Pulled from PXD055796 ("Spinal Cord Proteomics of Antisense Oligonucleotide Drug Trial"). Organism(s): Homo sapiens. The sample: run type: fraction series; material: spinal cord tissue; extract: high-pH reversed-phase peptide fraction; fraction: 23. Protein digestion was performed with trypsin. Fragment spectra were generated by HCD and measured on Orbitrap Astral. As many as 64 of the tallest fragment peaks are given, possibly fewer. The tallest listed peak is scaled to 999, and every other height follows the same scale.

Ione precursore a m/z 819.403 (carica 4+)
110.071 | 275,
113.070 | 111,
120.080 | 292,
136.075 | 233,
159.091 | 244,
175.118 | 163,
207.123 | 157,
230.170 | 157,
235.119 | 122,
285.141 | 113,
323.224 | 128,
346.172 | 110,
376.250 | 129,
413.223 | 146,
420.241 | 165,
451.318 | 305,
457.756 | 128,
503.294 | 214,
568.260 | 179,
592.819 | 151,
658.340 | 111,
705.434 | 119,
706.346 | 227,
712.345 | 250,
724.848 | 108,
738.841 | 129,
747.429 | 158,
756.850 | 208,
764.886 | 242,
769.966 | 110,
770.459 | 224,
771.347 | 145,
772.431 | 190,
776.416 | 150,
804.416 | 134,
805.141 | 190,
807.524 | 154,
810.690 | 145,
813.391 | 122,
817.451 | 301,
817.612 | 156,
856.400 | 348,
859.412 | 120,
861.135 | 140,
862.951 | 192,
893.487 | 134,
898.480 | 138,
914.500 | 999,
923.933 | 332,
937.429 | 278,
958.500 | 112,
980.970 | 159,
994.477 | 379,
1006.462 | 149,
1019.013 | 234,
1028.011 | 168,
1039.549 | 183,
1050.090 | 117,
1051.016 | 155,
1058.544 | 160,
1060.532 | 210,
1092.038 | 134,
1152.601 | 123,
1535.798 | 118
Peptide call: [TMTpro]-DYEFM[Oxidation]WNPHLGYILTC[Carbamidomethyl]PSNLGTGLR
Match probability: 90%
Alternatives: nothing close
Modified residues: a TMTpro tag on the N-terminus, oxidation on M5 and carbamidomethylation on C16; Formula: C142[13C]7H221N35[15N]2O42S2; Calculated mass: 3273.5912 Da; Backbone bonds with an ion: 9 of 24; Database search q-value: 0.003; Taxon: Homo sapiens; Residues the ladder does not order: Y2-E3, W6-Y12, I13-C16, S18-L20, G21-L24
Peaks accounted for:
110.071 | 275 immonium H,
113.070 | 111 ?,
120.080 | 292 immonium F,
136.075 | 233 immonium Y,
159.091 | 244 immonium W,
175.118 | 163 y1,
207.123 | 157 ?,
230.170 | 157 ?,
235.119 | 122 ?,
285.141 | 113 ?,
323.224 | 128 ?,
346.172 | 110 ?,
376.250 | 129 ?,
413.223 | 146 ?,
420.241 | 165 b1,
451.318 | 305 ?,
457.756 | 128 y9 2+,
503.294 | 214 y5,
568.260 | 179 ?,
592.819 | 151 ?,
658.340 | 111 ?,
705.434 | 119 ?,
706.346 | 227 ?,
712.345 | 250 b3,
724.848 | 108 ?,
738.841 | 129 ?,
747.429 | 158 ?,
756.850 | 208 ?,
764.886 | 242 ?,
769.966 | 110 ?,
770.459 | 224 ?,
771.347 | 145 ?,
772.431 | 190 ?,
776.416 | 150 ?,
804.416 | 134 ?,
805.141 | 190 ?,
807.524 | 154 ?,
810.690 | 145 ?,
813.391 | 122 ?,
817.451 | 301 y8,
817.612 | 156 ?,
856.400 | 348 ?,
859.412 | 120 b4,
861.135 | 140 ?,
862.951 | 192 ?,
893.487 | 134 ?,
898.480 | 138 ?,
914.500 | 999 y9,
923.933 | 332 ?,
937.429 | 278 b12 2+,
958.500 | 112 ?,
980.970 | 159 ?,
994.477 | 379 ?,
1006.462 | 149 b5,
1019.013 | 234 ?,
1028.011 | 168 ?,
1039.549 | 183 ?,
1050.090 | 117 ?,
1051.016 | 155 ?,
1058.544 | 160 ?,
1060.532 | 210 ?,
1092.038 | 134 b15-H2O 2+,
1152.601 | 123 ?,
1535.798 | 118 ?